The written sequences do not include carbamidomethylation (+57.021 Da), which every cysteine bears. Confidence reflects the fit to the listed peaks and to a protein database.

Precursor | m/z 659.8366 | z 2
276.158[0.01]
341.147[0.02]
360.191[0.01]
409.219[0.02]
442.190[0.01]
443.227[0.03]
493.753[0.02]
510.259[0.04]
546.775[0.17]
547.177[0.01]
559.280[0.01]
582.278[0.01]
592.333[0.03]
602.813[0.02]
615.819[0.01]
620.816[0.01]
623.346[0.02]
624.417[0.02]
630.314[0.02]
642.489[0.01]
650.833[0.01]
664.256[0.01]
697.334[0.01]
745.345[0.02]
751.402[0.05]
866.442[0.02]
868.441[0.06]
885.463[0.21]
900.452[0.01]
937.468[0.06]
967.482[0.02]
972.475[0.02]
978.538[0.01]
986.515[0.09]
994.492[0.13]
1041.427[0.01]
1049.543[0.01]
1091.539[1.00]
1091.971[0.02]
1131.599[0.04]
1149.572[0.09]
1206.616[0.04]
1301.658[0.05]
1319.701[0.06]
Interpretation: GGLPGADQLYATR
Estimated confidence: very strong
Molecular formula: C57H91N17O19 | Matched intensity: 53% | Protein match: Clathrin heavy chain (PDIGIT_LOCUS14676, A0A9W4XRF2) | Position in protein: 363-375 | Species: Periconia digitata | Neutral mass: 1317.659 Da
Peak assignments: 510.259 y4; 602.813 y11^2+; 623.346 y5; 650.833 prec-18^2+; 751.402 y6; 866.442 y7; 937.468 y8; 972.475 b10; 994.492 y9; 1091.539 y10

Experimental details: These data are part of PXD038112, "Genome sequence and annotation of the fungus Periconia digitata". The origin of the sample is Periconia digitata. Proteomic data were generated to support genome annotation of the fungus Periconia digitata, grown in several liquid media. Mycelium proteins were extracted sequentially with different buffers and analysed by LC-MS/MS. Sample details: strain: Y3 (CNCM I-4278); material: mycelium. Digestion was done with trypsin. Instrument: timsTOF Pro.